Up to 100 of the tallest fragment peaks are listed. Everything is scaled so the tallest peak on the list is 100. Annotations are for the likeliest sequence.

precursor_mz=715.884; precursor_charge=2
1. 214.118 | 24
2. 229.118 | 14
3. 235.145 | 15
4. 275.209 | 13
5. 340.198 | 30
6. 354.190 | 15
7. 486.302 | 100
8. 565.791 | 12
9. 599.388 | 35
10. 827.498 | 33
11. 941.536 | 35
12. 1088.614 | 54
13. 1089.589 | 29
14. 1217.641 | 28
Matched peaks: y2 +KK at 275.209; y4 +PN at 486.302; y5 +L at 599.388; y7 +ID at 827.498; y8 +N at 941.536; y9 +F at 1088.614; y10 +E at 1217.641; b3 +GGV at 214.118; internal-VE at 229.118; internal-PNK at 340.198
Match: GGVEFNIDLPNKK
P(correct): 99%
Could also be: nothing close
Chemical formula: C64H103N17O20; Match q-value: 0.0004; Source protein: Copper transport protein ATOX1 (Atox1, O08997); Protein positions: 27-39; Organism: Mus musculus; Observed mass: 1429.753 Da; Termini: one end was not made by the enzyme

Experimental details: In terms of species, the sample is from Mus musculus. Proteins were subjected to digestion with trypsin. The instrument was Orbitrap Exploris 480, and the fragmentation method was HCD.